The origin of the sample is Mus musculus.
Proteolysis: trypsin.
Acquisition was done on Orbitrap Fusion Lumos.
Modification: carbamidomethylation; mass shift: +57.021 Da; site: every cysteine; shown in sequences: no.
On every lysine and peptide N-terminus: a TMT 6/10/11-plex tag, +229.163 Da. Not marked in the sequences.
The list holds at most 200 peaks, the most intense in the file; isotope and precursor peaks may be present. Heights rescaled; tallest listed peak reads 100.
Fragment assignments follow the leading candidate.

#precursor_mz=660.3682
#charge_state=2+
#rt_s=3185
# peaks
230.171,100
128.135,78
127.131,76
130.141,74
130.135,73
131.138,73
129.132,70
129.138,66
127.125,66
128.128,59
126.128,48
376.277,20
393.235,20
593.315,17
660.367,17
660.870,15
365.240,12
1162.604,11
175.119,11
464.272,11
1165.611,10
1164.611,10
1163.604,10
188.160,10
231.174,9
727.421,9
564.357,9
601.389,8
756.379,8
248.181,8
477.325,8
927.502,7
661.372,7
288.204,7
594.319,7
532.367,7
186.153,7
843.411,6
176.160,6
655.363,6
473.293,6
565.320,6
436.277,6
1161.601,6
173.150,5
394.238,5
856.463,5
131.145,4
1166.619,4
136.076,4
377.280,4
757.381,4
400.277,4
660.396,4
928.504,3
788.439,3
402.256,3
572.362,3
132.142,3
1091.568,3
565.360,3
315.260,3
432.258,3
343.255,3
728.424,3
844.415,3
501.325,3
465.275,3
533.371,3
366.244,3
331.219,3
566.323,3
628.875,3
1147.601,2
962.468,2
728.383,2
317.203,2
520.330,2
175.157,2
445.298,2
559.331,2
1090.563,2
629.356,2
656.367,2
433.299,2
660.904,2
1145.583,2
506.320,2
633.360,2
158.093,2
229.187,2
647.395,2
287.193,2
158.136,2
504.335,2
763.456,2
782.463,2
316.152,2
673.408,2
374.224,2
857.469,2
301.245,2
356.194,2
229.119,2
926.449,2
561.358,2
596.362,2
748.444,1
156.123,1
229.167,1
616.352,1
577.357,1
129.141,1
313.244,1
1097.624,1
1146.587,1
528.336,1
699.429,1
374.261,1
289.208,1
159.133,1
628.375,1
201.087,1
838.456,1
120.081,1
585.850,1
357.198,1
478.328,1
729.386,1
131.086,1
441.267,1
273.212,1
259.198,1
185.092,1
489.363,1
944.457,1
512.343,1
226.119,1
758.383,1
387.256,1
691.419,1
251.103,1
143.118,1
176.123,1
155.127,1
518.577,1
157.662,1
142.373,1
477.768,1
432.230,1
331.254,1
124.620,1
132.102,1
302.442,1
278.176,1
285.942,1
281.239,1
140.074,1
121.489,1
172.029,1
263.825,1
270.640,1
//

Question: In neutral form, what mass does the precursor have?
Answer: 1318.722 Da [(m/z − 1.00728) × 2].

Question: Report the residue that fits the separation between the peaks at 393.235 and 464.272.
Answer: A gap of 71.037 fits alanine (A), residue mass 71.037.

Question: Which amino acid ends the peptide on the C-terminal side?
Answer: Lysine [K].

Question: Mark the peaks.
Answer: 126.13 is reporter, 127.13 is reporter, 127.13 is reporter, 128.13 is reporter, 128.14 is reporter, 129.13 is reporter, 129.14 is reporter, 129.14 is reporter, 130.14 is reporter, 130.14 is reporter, 131.14 is reporter, 131.15 is reporter, 132.14 is reporter M+1, 136.08 is Imm-Y, 230.17 is whole tag, 231.17 is whole tag M+1, 365.24 is a1, 366.24 is a1 M+1, 376.28 is y1, 377.28 is y1 M+1, 393.24 is b1, 394.24 is b1 M+1, 436.28 is a2, 464.27 is b2, 465.28 is b2 M+1, 477.33 is y2, 478.33 is y2 M+1, 564.36 is y3, 565.32 is a3, 565.36 is y3 M+1, 566.32 is a3 M+1, 593.32 is b3, 594.32 is b3 M+1, 660.37 is precursor^2+, 660.87 is precursor^2+ M+1, 661.37 is precursor^2+ M+2, 727.42 is y4, 728.38 is a4, 728.42 is y4 M+1, 729.39 is a4 M+1, 756.38 is b4, 757.38 is b4 M+1, 758.38 is b4 M+2, 838.46 is y5-H2O, 843.41 is b5, 844.42 is b5 M+1, 856.46 is y5, 857.47 is y5 M+1, 926.45 is b6-H2O, 927.50 is y6, 928.50 is y6 M+1, 944.46 is b6

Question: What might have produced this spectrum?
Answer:
* YAEYSTK [firm, 99%]

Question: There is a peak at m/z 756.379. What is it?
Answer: What appears at m/z 756.379 is b4, namely the first 4 residues (YAEY), charge 1+.